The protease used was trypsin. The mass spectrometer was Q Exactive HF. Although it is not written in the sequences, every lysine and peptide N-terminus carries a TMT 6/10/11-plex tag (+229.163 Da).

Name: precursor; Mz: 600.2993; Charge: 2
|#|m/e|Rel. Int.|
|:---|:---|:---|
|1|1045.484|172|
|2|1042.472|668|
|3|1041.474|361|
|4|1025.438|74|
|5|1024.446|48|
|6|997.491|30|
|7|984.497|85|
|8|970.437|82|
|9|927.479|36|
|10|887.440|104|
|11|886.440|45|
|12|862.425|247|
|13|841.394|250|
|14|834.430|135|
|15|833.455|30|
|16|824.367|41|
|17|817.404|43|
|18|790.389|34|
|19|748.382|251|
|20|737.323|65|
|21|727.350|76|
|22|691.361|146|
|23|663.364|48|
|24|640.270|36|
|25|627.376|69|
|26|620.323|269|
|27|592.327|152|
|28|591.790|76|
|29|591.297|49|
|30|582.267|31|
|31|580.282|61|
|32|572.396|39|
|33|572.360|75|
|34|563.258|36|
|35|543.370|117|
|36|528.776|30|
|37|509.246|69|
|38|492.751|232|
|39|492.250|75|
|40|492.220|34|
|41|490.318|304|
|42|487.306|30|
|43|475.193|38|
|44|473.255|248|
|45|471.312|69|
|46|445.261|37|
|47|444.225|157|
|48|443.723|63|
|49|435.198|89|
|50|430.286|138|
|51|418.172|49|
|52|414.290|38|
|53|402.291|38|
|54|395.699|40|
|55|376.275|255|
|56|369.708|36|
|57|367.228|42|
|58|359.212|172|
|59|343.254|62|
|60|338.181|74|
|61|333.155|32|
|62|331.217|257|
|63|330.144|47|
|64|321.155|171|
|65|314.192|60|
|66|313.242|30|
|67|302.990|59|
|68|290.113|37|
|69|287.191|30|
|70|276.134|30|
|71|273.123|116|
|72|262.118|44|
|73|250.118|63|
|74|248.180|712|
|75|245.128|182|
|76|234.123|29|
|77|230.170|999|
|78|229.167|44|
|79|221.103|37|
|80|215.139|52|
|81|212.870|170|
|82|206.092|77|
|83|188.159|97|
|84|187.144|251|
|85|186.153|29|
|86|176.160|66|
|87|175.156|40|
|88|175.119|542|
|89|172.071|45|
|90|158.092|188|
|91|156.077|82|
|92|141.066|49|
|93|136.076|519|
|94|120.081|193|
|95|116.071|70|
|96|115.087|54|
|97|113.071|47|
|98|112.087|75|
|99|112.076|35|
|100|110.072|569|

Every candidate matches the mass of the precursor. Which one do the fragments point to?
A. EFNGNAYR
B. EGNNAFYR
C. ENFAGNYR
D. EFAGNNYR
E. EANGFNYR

It's C: ENFAGNYR.

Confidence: very high, 99%
Annotation: 175.119 = y1, 338.181 = y2, 509.246 = y4, 580.282 = y5, 727.350 = y6, 841.394 = y7, 359.212 = b1, 473.255 = b2, 620.323 = b3, 691.361 = b4, 748.382 = b5, 862.425 = b6, 158.092 = y1-NH3, 321.155 = y2-NH3, 435.198 = y3-NH3, 492.220 = y4-NH3, 563.258 = y5-NH3, 824.367 = y7-NH3, 331.217 = a1, 445.261 = a2, 592.327 = a3, 663.364 = a4, 834.430 = a6, 591.297 = p-H2O^2, 591.790 = p-NH3^2, 276.134 = internal FAG, 333.155 = internal NFA, 112.087 = Imm-R-NH3, 120.081 = Imm-F, 136.076 = Imm-Y, 230.170 = cleaved tag